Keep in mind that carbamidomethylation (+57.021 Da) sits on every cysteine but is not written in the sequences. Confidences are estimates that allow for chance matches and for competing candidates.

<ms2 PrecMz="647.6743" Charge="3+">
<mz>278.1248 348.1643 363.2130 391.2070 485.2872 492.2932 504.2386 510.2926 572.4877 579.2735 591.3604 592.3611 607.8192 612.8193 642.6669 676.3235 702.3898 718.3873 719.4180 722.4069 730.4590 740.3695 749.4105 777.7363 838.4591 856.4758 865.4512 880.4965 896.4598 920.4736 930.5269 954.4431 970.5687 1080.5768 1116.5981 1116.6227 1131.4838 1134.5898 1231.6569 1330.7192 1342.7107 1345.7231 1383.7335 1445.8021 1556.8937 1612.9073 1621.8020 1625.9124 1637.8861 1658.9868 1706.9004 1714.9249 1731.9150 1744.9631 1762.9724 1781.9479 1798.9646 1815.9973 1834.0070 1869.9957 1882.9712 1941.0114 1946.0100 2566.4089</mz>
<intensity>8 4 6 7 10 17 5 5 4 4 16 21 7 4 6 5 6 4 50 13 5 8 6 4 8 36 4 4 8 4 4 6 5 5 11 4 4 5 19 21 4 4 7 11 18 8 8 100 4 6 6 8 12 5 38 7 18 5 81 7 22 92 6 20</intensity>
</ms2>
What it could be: {"AH[Oxidation]CLLVDFLHQVGLFR": 0.85, "another sequence or form": 0.15}
Elemental formula: C89H137N25O22S; Error: -4.1 ppm; Bond coverage: 11 of 15; Measured neutral mass: 1940.001 Da
Interpreted peaks: 1941.0114 [p] | 719.4180 [y6] | 856.4758 [y7] | 1330.7192 [y11] | 1231.6569 [y10] | 1556.8937 [y13] | 492.2932 [y4] | 591.3604 [y5] | 722.4069 [y12^2] | 485.2872 [y8^2] | 1869.9957 [y15] | 607.8192 [y10-17^2] | 702.3898 [y6-17] | 954.4431 [b8-18] | 1116.6227 [y9]

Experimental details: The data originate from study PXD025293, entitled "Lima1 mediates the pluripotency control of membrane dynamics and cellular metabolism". Species of origin: Mus musculus. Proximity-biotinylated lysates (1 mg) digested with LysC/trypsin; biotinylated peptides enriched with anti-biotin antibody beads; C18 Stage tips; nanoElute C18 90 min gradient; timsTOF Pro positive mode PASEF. Sample details: treatment: proximity-dependent biotinylation of Lima1 interactors; extract: anti-biotin antibody enrichment of biotinylated peptides. Proteolytic enzyme: trypsin. Spectra from timsTOF Pro. Note that fragments of known charge are reported as if singly charged.